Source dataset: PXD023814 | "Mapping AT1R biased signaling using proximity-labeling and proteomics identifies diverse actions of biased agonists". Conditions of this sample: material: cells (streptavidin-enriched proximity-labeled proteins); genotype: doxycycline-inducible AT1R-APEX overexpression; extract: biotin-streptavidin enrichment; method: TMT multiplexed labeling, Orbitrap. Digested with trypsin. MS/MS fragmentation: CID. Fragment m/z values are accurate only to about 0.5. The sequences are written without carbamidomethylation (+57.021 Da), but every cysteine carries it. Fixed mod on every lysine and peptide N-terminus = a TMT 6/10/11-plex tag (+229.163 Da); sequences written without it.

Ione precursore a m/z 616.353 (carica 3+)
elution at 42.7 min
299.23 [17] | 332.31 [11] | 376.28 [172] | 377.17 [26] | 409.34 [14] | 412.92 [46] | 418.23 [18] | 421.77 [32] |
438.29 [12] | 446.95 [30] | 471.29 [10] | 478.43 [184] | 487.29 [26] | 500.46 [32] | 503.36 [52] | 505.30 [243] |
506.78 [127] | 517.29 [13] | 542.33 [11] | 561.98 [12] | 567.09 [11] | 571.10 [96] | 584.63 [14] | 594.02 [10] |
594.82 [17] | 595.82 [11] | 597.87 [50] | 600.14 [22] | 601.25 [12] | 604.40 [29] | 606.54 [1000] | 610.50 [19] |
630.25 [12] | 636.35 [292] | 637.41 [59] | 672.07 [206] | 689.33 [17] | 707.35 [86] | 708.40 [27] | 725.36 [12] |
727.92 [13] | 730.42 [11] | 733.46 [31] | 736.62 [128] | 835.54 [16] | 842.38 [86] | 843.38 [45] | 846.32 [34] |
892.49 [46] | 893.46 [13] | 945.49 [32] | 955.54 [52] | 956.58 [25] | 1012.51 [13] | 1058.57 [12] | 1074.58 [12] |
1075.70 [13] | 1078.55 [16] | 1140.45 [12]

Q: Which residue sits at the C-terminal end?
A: K (lysine).

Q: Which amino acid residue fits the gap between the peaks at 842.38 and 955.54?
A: Observed difference: 113.16. Matching residue: leucine or isoleucine (L/I). Residue mass: 113.08.

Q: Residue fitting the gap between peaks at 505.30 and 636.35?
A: A residue mass of 131.04, that of methionine (M), matches the observed gap of 131.05.

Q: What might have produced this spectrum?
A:
- LQAGGSVLGQAMEK (confidence 99%)

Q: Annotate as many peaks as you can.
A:
mz,ion
376.28,y1
505.30,y2
636.35,y3
707.35,y4
892.49,y6
446.95,y6^2
503.36,y7^2
842.38,b7
421.77,b7^2
955.54,b8
478.43,b8^2
506.78,b9^2
571.10,b10^2
606.54,b11^2
672.07,b12^2
736.62,b13^2
487.29,y2-18
412.92,b7-18^2
377.17,y1 isotope
637.41,y3 isotope
708.40,y4 isotope
843.38,b7 isotope
893.46,y6 isotope
956.58,b8 isotope

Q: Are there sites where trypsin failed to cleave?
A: The peptide contains none.

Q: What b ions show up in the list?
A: b7, b8, b9, b10, b11, b12 and b13.

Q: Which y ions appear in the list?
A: y1, y2, y3, y4, y6 and y7.